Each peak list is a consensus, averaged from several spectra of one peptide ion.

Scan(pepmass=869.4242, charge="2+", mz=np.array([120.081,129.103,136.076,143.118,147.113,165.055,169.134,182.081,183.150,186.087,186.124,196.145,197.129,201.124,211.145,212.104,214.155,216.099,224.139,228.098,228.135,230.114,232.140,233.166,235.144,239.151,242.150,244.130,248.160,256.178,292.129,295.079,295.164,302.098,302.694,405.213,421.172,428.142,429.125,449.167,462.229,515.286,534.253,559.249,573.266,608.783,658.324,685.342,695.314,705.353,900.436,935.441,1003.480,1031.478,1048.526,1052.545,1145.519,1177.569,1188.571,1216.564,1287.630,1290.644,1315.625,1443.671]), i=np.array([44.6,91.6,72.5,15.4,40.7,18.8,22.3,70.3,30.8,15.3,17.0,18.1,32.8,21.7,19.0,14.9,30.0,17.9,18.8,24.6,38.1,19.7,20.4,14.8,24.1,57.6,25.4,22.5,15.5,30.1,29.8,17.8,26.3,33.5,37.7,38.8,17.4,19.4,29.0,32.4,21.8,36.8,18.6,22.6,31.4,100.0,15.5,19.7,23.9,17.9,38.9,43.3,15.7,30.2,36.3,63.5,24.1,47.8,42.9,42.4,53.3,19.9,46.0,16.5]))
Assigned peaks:
182.081	y(1) +Y
295.164	y(2) +L
256.178	b(2) +VR
685.342	b(6)
900.436	b(8) +SQ
1031.478	b(9) +M
1145.519	b(10) +N
573.266	b(10)^2
1216.564	b(11) +A
608.783	b(11)^2
1315.625	b(12) +V
658.324	b(12)^2
1443.671	b(13) +Q
405.213	y(3)-H2O
239.151	b(2)-NH3
1003.480	a(9)
1188.571	a(11)
1287.630	a(12)
136.076	imm Y
Best hit: VRPNSMSQMNAVQLY (99%)
PTMs: none
Formula: C73H120N22O23S2
Calculated mass: 1736.8338 Da
Explained intensity: 38%
Order not fixed by the main ion series: V1-R2, P3-M6, S7-Q8

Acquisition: Sample source (organism): Escherichia coli. Fragmentation method: HCD.